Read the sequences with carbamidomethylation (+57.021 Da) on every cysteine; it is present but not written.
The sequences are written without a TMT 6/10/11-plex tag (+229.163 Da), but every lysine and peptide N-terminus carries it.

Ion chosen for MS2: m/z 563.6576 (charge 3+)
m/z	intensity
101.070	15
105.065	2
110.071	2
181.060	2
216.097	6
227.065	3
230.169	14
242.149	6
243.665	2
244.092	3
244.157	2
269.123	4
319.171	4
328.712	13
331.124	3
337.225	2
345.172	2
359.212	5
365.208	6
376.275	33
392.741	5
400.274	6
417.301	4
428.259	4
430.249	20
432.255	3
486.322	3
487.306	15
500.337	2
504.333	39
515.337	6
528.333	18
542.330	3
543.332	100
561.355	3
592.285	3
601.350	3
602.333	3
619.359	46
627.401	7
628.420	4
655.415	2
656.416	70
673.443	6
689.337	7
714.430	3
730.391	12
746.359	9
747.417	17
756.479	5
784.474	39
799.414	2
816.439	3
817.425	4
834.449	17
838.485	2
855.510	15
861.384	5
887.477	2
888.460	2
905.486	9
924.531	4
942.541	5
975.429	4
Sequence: EALLQASQDQK
Conf.: confident, 99%
Modifications: only the fixed ones
Molecular formula: C67[13C]8H127N17[15N]2O24
Theoretical neutral mass: 1687.9510 Da
Precursor mass error: -0.0 ppm
Bonds covered: 10 of 10
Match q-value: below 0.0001
Protein: FERM domain-containing protein (MSN, A0ABI7X2K5)
Position in protein: 477-487
Taxon: Felis catus
Order not shown by the fragments: none
Explained peaks:
101.070	15	Imm-Q
105.065	2	unassigned
110.071	2	unassigned
181.060	2	unassigned
216.097	6	internal SQ
227.065	3	unassigned
230.169	14	tag ion
242.149	6	internal LQ
243.665	2	unassigned
244.092	3	internal QD
244.157	2	y2-NH3++
269.123	4	unassigned
319.171	4	unassigned
328.712	13	unassigned
331.124	3	internal SQD
337.225	2	unassigned
345.172	2	unassigned
359.212	5	b1
365.208	6	y4-H2O++
376.275	33	y1
392.741	5	unassigned
400.274	6	unassigned
417.301	4	unassigned
428.259	4	unassigned
430.249	20	b2
432.255	3	unassigned
486.322	3	y2-H2O
487.306	15	y2-NH3
500.337	2	unassigned
504.333	39	y2
515.337	6	a3
528.333	18	unassigned
542.330	3	unassigned
543.332	100	b3
561.355	3	unassigned
592.285	3	unassigned
601.350	3	y3-H2O
602.333	3	y3-NH3
619.359	46	y3
627.401	7	unassigned
628.420	4	a4
655.415	2	unassigned
656.416	70	b4
673.443	6	unassigned
689.337	7	unassigned
714.430	3	unassigned
730.391	12	y4-NH3
746.359	9	unassigned
747.417	17	y4
756.479	5	a5
784.474	39	b5
799.414	2	unassigned
816.439	3	y5-H2O
817.425	4	y5-NH3
834.449	17	y5
838.485	2	b6-NH3
855.510	15	b6
861.384	5	unassigned
887.477	2	y6-H2O
888.460	2	y6-NH3
905.486	9	y6
924.531	4	b7-H2O
942.541	5	b7
975.429	4	unassigned

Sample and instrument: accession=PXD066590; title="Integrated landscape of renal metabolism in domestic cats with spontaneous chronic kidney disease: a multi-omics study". The sample analysed here came from Felis catus. Sample conditions: material: kidney cortex. Enzyme: trypsin. Instrument: Orbitrap Fusion Lumos.